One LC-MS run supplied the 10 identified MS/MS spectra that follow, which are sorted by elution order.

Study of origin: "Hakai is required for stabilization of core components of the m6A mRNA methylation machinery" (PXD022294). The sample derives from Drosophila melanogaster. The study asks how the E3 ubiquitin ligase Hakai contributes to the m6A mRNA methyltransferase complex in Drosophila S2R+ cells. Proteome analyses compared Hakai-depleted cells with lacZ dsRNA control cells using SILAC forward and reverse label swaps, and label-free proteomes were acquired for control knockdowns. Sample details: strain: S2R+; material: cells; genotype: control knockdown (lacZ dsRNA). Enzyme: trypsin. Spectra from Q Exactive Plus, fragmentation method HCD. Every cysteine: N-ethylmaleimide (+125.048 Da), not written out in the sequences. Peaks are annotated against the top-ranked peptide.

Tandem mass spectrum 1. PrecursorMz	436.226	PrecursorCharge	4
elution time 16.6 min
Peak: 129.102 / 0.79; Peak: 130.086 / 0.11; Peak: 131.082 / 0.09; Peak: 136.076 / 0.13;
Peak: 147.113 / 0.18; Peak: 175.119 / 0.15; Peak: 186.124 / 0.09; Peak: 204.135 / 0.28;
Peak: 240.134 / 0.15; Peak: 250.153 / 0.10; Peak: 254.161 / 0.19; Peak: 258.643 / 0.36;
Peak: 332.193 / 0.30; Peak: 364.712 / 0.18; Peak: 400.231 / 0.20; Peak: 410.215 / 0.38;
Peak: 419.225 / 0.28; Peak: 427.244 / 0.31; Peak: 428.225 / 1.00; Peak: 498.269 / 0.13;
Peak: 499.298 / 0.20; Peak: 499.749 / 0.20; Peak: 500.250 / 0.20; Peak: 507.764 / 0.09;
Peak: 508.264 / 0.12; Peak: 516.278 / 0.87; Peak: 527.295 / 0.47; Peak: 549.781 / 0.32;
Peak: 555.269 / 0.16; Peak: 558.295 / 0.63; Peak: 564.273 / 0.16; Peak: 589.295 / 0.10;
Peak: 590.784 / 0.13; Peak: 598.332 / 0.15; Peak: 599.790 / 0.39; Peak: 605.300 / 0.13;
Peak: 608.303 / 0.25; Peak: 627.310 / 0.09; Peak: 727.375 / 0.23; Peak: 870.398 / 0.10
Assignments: y1-18 (129.10), y1-17 (130.09), y1 (147.11), y2-18 (186.12), y2 (204.14), b2 (254.16), y6(2+) (258.64), y4 (332.19), a4 (400.23), b4-18 (410.22), y5 (419.23), b4 (428.23), y6-18 (498.27), a5 (499.30), y10-17(2+) (499.75), internal KENQ (500.25), y10(2+) (508.26), y6 (516.28), b5 (527.30), b10(2+) (549.78), y11-17(2+) (564.27), b6 (598.33), y12-17(2+) (599.79), b11-17(2+) (605.30), y12(2+) (608.30), y7-17 (627.31), b7 (727.38), y9-17 (870.40)
Best candidate: RPSSVAEKENQPSGAGK 99%

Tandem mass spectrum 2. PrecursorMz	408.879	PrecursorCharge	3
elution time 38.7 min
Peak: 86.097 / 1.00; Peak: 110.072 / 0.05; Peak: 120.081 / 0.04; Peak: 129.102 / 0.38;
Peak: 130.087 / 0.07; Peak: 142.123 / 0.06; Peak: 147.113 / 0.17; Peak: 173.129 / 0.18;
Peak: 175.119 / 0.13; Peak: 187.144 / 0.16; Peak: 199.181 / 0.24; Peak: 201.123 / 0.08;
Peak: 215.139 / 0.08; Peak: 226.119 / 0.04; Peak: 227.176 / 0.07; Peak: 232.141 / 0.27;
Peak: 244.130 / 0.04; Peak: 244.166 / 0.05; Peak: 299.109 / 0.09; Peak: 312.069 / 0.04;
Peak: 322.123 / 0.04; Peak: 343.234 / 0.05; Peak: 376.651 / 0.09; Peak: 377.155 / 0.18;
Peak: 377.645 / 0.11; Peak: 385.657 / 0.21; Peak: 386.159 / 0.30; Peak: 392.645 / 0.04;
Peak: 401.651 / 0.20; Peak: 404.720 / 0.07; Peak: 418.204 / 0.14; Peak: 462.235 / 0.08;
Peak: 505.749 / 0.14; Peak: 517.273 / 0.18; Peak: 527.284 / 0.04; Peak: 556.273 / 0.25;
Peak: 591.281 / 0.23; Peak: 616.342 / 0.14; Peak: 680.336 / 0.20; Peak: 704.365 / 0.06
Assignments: L/I immonium (86.10), y1 (175.12), a2 (187.14), b2 (215.14), y2 (232.14), internal DK (244.13), y7(2+) (404.72), y4 (418.20), y8(2+) (462.24), y9(2+) (505.75), y5 (517.27), b5-18 (527.28), y10(2+) (556.27), y6 (680.34)
Best candidate: ITSDKYVADGR 99%

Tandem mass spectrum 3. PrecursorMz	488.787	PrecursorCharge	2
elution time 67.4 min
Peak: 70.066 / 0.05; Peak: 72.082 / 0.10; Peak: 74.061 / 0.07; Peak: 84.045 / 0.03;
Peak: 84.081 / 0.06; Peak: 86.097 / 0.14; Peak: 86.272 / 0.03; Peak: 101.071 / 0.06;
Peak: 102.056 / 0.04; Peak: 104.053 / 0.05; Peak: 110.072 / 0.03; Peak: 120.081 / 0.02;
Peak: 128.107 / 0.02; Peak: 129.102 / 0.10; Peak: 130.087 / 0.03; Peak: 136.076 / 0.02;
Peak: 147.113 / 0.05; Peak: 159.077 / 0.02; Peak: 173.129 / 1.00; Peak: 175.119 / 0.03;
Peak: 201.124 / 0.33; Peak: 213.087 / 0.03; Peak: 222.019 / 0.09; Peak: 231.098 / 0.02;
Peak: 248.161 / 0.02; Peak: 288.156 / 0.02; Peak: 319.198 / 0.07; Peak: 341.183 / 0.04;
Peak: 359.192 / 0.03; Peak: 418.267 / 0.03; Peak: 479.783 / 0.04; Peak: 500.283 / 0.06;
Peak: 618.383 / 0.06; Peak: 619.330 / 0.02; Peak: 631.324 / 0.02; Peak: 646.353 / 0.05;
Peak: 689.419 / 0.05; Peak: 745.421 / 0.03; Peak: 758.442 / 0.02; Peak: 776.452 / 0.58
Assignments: V immonium (72.08), a1 (74.06), K-17 immonium (84.08), L/I immonium (86.10), y1-18 (129.10), y1-17 (130.09), y1 (147.11), internal SA (159.08), a2 (173.13), b2 (201.12), y2 (248.16), b3 (288.16), y3 (319.20), b4-18 (341.18), b4 (359.19), y4 (418.27), prec-18(2+) (479.78), y6 (618.38), y7 (689.42), y8-18 (758.44), y8 (776.45)
Best candidate: TVSASLVATK 99%

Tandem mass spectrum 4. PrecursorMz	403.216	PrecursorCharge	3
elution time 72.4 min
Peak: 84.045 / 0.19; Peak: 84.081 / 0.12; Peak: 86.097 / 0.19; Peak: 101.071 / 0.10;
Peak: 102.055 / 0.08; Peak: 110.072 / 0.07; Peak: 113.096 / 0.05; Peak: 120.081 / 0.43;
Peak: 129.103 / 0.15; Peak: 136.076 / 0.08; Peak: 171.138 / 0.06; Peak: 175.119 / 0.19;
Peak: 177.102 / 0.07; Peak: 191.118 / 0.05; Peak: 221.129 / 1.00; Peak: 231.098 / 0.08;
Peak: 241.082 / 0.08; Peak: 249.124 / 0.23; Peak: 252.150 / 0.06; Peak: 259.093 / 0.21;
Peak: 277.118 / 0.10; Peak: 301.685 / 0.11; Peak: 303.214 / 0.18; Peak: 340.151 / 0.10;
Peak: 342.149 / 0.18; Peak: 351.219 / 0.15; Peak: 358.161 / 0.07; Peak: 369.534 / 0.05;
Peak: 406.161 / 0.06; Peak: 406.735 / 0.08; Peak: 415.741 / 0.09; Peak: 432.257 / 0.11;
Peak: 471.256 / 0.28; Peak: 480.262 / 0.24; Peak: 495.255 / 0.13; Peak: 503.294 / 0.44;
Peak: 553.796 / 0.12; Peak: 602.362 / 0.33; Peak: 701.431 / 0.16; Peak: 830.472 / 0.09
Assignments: E-18 immonium (84.05), K-17 immonium (84.08), E immonium (102.06), F immonium (120.08), y1 (175.12), a2 (221.13), internal EE-28 (231.10), internal EE-18 (241.08), b2 (249.12), y4(2+) (252.15), internal EE (259.09), internal FE (277.12), y5(2+) (301.69), y2 (303.21), internal EEV-18 (340.15), y6(2+) (351.22), internal EEV (358.16), y9(3+) (369.53), internal FEE (406.16), y7-18(2+) (406.74), y7(2+) (415.74), y3 (432.26), y8-18(2+) (471.26), y8(2+) (480.26), y4 (503.29), y9(2+) (553.80), y5 (602.36), y6 (701.43), y7 (830.47)
Best candidate: TFEEVVAEKR 99%

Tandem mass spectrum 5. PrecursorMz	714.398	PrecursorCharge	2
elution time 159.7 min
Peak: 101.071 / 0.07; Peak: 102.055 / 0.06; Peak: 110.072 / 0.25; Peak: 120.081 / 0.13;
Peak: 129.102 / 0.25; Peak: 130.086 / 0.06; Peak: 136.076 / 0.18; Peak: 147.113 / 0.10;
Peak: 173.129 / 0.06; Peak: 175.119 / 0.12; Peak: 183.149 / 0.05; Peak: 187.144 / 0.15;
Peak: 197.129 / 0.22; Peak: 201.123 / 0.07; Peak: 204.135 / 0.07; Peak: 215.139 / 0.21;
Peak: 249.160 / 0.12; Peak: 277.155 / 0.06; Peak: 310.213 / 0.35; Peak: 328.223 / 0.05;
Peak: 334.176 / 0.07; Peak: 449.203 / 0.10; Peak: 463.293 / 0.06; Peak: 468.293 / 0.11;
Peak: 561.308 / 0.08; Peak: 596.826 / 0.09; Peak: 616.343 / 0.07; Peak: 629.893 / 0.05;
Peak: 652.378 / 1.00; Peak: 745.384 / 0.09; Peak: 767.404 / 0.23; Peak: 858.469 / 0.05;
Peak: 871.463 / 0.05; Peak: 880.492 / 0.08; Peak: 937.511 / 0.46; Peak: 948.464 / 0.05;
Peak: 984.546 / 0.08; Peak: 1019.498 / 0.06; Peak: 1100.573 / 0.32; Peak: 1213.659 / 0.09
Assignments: Y immonium (136.08), y1 (175.12), a2 (187.14), b2-18 (197.13), b2 (215.14), internal LY-28 (249.16), internal LY (277.16), b3-18 (310.21), b3 (328.22), internal LYG (334.18), internal YGLD (449.20), y4 (468.29), y6 (652.38), y7 (767.40), y8 (880.49), y9 (937.51), y10 (1100.57), y11 (1213.66)
Best candidate: LTLYGLDPSPPVR 99%
Looks chimeric with: TRVDGLQTLHAICFGAQGK, charge 3, m/z 714.04; its peaks: y1 (147.11), y2 (204.14), b8 (871.46), y8 (948.46), b9 (984.55), y9 (1019.50)

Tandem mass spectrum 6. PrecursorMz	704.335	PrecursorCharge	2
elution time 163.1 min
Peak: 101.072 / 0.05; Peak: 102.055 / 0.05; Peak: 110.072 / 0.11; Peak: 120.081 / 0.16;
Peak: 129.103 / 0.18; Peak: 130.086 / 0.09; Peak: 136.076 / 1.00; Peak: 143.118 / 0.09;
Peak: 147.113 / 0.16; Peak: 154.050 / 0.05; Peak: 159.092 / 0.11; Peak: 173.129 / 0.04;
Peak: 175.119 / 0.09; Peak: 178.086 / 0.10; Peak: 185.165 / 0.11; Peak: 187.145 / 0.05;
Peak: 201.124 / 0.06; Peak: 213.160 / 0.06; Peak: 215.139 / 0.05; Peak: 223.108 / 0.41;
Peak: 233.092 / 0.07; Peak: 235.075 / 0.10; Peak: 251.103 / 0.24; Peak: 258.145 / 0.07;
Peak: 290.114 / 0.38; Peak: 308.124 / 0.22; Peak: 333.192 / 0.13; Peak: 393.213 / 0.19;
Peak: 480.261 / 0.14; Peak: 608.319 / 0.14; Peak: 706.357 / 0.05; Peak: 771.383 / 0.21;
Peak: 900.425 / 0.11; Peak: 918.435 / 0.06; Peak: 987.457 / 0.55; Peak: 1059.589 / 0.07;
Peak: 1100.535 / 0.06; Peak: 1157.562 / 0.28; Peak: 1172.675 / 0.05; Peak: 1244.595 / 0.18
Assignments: E immonium (102.06), F immonium (120.08), y1-18 (129.10), y1-17 (130.09), Y immonium (136.08), y1 (147.11), W immonium (159.09), internal LS-28 (173.13), internal LS (201.12), a2 (223.11), b2-18 (233.09), b2 (251.10), internal SGL (258.15), b3-18 (290.11), b3 (308.12), y2 (333.19), y3 (480.26), y5 (608.32), y6 (771.38), y7 (900.43), y8 (987.46), y9 (1100.54), y10 (1157.56), y11 (1244.60)
Best candidate: YSGLSEYGAFWK 99%

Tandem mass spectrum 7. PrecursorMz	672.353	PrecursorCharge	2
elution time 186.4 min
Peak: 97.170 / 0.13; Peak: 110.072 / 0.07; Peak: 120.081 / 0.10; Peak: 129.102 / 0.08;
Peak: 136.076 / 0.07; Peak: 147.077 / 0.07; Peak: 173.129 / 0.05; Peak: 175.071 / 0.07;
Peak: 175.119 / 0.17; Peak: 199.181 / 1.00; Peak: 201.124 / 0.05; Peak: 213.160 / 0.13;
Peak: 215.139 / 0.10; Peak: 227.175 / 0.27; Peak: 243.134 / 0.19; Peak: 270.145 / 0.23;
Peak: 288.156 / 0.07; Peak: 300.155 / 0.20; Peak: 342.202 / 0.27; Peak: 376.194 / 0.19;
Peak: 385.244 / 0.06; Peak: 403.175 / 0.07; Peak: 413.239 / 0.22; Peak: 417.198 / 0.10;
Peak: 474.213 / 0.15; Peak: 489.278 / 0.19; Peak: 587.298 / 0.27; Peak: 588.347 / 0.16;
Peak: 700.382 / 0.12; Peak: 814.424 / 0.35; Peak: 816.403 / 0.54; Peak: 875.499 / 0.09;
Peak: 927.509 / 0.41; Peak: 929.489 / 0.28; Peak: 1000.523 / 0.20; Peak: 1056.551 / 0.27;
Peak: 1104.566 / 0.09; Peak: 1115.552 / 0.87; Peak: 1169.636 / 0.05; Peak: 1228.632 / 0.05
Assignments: a2 (147.08), b2 (175.07), y1 (175.12), b3-18 (270.15), b3 (288.16), y2 (403.18), b4 (417.20), y3 (474.21), y4 (587.30), y5 (700.38), y6 (814.42), y7 (927.51), y8 (1056.55), y9 (1169.64)
Best candidate: SSLELNILACR 99%
Looks chimeric with: LIDALCVLSNR, charge 2, m/z 671.36; its peaks: b2 (227.18), b3 (342.20), y3 (376.19), b4 (413.24), y4 (489.28), y5 (588.35), y6 (816.40), y7 (929.49), y8 (1000.52), y9 (1115.55), y10 (1228.63)

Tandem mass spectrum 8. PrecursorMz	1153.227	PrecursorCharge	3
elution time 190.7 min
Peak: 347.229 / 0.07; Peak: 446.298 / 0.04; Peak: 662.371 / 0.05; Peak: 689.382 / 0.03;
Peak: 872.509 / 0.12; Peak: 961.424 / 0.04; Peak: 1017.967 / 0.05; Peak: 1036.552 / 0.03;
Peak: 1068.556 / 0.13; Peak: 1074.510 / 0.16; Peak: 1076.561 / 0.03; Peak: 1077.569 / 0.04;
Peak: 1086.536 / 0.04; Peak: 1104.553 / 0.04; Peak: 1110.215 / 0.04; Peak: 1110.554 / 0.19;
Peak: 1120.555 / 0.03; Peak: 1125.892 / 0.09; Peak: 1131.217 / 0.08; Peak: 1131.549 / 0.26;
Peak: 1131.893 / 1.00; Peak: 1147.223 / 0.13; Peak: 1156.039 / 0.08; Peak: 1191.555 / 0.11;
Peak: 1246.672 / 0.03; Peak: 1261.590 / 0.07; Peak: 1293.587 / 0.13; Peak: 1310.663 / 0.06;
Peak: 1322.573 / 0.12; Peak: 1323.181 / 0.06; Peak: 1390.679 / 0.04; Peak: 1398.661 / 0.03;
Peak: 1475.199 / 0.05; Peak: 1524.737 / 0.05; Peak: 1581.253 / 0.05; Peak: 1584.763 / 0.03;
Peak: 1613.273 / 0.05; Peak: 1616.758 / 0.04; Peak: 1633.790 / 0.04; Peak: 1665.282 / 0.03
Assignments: y3 (347.23), y4 (446.30), y6 (662.37), y8 (872.51), b16(2+) (961.42), b17(2+) (1017.97), y19-64(2+) (1036.55), y19(2+) (1068.56), b18(2+) (1074.51), y10 (1076.56), y10 iso1 (1077.57), prec-64(3+) (1131.89), prec-18(3+) (1147.22), b19(2+) (1156.04), b20(2+) (1191.56), y12-64 (1246.67), b22(2+) (1293.59), y12 (1310.66), b11 (1322.57), y24(2+) (1390.68), b24(2+) (1398.66), y27(2+) (1581.25), y28-64(2+) (1584.76), y28(2+) (1616.76), y29(2+) (1665.28)
Best candidate: KPASFM(+15.99)TSICDERGQELIYAGM(+15.99)PISEVLSK 90%

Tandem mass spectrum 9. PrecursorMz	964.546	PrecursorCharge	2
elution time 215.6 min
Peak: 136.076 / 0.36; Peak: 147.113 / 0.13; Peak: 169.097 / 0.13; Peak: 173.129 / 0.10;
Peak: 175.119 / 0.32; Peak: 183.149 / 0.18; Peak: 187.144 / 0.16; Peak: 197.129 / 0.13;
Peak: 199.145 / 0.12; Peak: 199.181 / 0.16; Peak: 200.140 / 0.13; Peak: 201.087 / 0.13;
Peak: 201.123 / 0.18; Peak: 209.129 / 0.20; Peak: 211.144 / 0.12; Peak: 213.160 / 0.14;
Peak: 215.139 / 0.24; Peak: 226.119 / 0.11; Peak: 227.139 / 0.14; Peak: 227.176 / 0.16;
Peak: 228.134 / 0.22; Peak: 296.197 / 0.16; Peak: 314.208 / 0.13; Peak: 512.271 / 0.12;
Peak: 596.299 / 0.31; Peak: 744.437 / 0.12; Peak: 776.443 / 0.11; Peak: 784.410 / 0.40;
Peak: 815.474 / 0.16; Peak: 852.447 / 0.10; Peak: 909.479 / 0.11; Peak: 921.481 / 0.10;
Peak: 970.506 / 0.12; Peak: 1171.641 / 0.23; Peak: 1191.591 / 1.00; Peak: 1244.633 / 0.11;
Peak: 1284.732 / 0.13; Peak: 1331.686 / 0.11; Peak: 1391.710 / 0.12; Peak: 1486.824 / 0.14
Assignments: y1 (175.12), a2 (187.14), b2-18 (197.13), b2 (215.14), b3-18 (296.20), b3 (314.21), y7 (744.44), y8 (815.47), y11 (1171.64), y12 (1284.73), y14 (1486.82)
Best candidate: TLVQTTIDQLAASLAQVR 90%

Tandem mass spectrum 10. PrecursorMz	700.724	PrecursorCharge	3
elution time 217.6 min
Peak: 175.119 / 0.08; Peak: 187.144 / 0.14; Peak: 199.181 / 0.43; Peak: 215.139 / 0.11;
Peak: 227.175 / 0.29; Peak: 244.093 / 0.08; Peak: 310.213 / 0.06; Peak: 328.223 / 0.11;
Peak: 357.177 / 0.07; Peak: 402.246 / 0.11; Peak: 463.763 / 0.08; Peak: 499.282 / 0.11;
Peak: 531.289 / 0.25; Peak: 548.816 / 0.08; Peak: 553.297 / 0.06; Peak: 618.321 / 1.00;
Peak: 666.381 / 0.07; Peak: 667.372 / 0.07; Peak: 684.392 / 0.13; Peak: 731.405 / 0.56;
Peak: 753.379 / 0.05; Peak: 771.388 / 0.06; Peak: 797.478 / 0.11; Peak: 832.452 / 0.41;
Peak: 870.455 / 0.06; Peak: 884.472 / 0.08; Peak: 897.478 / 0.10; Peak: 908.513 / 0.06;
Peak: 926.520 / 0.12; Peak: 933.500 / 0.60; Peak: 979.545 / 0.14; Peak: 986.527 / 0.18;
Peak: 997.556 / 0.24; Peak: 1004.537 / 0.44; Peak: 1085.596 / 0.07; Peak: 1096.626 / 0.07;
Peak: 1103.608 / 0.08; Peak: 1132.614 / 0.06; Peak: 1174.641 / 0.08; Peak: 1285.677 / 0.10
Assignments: y1 (175.12), internal LT-28 (187.14), a2 (199.18), internal LT (215.14), b2 (227.18), internal DQ (244.09), b3-18 (310.21), b3 (328.22), internal LDQ (357.18), y3 (402.25), y4 (531.29), y5 (618.32), b6-18 (666.38), b6-17 (667.37), b6 (684.39), y6 (731.41), b7 (797.48), y7 (832.45), b8-18 (908.51), b8 (926.52), y8 (933.50), b9-18 (979.55), y9-18 (986.53), b9 (997.56), y9 (1004.54), y10-18 (1085.60), b10 (1096.63), y10 (1103.61), y11 (1174.64), y12-18 (1285.68)
Best candidate: ILTLDQIEAVATTLSENLR 99%